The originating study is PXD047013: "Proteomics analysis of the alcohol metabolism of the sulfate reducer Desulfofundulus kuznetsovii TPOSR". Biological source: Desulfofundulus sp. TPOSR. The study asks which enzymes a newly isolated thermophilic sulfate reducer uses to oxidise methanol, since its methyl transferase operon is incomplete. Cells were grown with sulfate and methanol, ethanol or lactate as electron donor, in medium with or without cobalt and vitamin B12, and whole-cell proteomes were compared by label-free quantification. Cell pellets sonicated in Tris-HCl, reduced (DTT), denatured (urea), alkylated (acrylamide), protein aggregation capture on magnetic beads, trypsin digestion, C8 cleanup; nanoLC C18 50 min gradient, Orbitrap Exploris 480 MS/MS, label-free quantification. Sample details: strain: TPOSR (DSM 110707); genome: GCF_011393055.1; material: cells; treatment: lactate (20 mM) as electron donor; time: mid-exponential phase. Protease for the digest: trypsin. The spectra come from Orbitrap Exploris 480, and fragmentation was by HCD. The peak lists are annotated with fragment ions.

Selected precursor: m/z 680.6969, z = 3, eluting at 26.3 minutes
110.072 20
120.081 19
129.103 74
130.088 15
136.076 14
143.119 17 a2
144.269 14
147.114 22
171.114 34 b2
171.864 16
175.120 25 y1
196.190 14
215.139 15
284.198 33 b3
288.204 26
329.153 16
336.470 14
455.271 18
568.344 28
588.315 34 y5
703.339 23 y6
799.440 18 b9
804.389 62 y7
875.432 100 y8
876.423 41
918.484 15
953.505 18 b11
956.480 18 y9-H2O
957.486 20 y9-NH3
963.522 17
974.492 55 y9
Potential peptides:
* VAIVTNSGGPGIVATDNVEAR | 99%
Formula: C86H146N26O31 | Calculated monoisotopic mass: 2039.0647 Da | Share of listed intensity explained: 53% | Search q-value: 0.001